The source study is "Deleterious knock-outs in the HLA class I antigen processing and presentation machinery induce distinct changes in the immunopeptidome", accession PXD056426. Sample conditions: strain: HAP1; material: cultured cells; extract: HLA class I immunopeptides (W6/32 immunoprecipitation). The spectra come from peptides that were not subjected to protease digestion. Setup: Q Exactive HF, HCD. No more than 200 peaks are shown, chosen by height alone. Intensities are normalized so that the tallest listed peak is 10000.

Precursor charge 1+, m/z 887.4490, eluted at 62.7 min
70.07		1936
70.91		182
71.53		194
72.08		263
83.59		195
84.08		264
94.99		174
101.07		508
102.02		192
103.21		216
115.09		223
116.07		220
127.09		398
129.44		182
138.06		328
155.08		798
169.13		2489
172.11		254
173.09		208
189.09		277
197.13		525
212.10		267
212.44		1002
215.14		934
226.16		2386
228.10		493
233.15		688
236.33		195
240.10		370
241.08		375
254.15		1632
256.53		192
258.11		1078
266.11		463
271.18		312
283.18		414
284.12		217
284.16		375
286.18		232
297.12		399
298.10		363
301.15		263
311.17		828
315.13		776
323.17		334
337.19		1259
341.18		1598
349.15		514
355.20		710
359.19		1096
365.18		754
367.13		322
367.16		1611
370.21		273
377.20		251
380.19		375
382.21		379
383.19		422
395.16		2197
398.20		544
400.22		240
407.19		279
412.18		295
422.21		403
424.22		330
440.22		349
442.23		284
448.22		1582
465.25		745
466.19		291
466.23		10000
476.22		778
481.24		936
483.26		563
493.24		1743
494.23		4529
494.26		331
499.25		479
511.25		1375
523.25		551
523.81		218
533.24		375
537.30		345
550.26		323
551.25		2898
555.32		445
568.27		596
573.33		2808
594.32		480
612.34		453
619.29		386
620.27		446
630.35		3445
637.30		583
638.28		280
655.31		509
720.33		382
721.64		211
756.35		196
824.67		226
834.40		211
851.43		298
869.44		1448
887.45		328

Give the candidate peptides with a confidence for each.
QEGPVGSTL
Chance of being right: 0.99

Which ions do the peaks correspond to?
70.07 P immonium, 72.08 V immonium, 101.07 a1, 215.14 y2-H2O, 233.15 y2, 254.15 GPV internal, 258.11 b2, 266.11 EGP-H2O internal, 284.12 EGP internal, 311.17 GPVG internal, 315.13 b3, 341.18 PVGS internal, 359.19 y4-H2O, 377.20 y4, 383.19 EGPV internal, 395.16 b4-NH3, 412.18 b4, 442.23 PVGST internal, 483.26 a5, 493.24 b5-H2O, 494.23 b5-NH3, 511.25 b5, 550.26 b6-H2O, 551.25 b6-NH3, 555.32 y6-H2O, 568.27 b6, 573.33 y6, 612.34 y7-H2O, 630.35 y7, 637.30 b7-H2O, 638.28 b7-NH3, 655.31 b7, 756.35 b8, 869.44 precursor-H2O, 887.45 precursor

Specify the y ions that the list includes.
y2, y4, y6 and y7.

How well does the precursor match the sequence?
The deviation from the calculated m/z of 887.4469 is +2.4 ppm.

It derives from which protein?
Myotubularin-related protein 5 (SBF1, O95248), residues 1715 to 1723.